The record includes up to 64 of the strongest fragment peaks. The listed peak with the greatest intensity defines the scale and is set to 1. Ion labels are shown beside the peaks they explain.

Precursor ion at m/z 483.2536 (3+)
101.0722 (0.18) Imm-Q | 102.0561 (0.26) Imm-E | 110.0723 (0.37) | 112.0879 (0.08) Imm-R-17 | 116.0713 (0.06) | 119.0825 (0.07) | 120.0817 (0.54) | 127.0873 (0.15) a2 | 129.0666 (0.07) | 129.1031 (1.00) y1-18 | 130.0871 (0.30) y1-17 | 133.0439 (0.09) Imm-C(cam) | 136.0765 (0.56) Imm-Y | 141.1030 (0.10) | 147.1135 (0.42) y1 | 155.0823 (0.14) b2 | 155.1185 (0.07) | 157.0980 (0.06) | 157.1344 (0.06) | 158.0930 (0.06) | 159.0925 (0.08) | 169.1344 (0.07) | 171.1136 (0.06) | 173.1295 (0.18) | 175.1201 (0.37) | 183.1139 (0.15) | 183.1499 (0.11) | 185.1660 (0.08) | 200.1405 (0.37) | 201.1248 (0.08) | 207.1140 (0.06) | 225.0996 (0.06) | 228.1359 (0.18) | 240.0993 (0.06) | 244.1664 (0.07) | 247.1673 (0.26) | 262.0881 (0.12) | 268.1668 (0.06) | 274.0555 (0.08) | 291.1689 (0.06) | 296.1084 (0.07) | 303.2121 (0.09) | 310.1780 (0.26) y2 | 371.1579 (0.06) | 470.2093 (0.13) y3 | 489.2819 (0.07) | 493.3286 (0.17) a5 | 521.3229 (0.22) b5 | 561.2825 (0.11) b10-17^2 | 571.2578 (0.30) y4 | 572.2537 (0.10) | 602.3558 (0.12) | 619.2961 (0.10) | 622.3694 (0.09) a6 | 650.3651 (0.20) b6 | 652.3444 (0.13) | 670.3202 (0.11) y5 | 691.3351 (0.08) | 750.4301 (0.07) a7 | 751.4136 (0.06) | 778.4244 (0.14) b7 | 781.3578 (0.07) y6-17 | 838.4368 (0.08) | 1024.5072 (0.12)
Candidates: {"GPRPLEQVTC(cam)YK": "99%"}
Modified residues: carbamidomethylation on C10
Molecular formula: C63H102N18O19S
Monoisotopic mass: 1446.7289 Da
Error: +6.9 ppm
Share of listed intensity explained: 50%
Backbone bonds with an ion: 8 of 11
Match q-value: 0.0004
Protein match: Cleavage and polyadenylation specificity factor subunit 4 (Cpsf4, Q8BQZ5)
Residues: 178-189
Species: Mus musculus
Precursor neutral mass: 1446.739 Da

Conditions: Sample source (organism): Mus musculus. The sample: strain: C57BL/6; material: testis extract; genotype: Mael knockout; time: 3 months of age; treatment: anti-ORF1p immunoprecipitation; rnase treatment: none. The digest was prepared with trypsin. These are HCD spectra acquired on Q Exactive.